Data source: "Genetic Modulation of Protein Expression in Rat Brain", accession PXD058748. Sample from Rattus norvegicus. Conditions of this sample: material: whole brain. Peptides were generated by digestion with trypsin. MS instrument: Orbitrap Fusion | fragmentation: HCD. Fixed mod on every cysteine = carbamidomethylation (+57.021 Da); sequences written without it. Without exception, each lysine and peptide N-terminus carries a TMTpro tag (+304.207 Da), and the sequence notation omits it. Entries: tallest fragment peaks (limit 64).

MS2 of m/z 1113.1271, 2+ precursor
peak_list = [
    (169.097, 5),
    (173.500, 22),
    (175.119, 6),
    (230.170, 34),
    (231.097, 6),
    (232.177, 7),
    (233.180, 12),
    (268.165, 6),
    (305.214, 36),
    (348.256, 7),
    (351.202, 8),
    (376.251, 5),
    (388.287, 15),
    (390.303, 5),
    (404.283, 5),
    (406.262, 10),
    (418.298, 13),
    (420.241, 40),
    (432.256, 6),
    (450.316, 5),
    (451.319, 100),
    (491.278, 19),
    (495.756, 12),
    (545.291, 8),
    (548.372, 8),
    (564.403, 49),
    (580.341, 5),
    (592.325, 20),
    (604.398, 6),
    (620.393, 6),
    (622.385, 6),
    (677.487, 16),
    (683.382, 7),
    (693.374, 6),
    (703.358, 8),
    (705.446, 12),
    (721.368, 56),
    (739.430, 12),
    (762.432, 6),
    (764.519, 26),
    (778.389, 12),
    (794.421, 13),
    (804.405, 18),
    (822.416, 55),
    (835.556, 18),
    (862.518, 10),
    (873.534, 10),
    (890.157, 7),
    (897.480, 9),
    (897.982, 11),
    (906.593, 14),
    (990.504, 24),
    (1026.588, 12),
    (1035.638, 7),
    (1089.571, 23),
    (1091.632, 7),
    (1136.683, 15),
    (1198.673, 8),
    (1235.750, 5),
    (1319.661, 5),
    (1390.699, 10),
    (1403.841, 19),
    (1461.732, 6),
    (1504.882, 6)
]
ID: DATETPAVTEAASILK, 0.99
Chemical formula: C85[13C]14H167N19[15N]4O33; Calculated mass: 2224.2448 Da; Mass error: -2.3 ppm; Intensity explained: 65%; Bonds covered: 14 of 15; From protein: Family with sequence similarity 114, member A2 (Fam114a2, A0ABK0LAK6); Species: Rattus norvegicus; Order taken from the database: P6-A7
Peaks accounted for: y1 (451.319) | y2 (564.403) | y3 (677.487) | y4 (764.519) | y5 (835.556) | y6 (906.593) | y7 (1035.638) | y8 (1136.683) | y9 (1235.750) | y11 (1403.841) | y12 (1504.882) | b1 (420.241) | b2 (491.278) | b3 (592.325) | b4 (721.368) | b5 (822.416) | b7 (990.504) | b8 (1089.571) | b10 (1319.661) | b11 (1390.699) | b12 (1461.732) | b4-H2O (703.358) | b5-H2O (804.405) | a4 (693.374) | a5 (794.421) | PA internal (169.097) | TE internal (231.097) | PAV internal (268.165) | whole tag (305.214)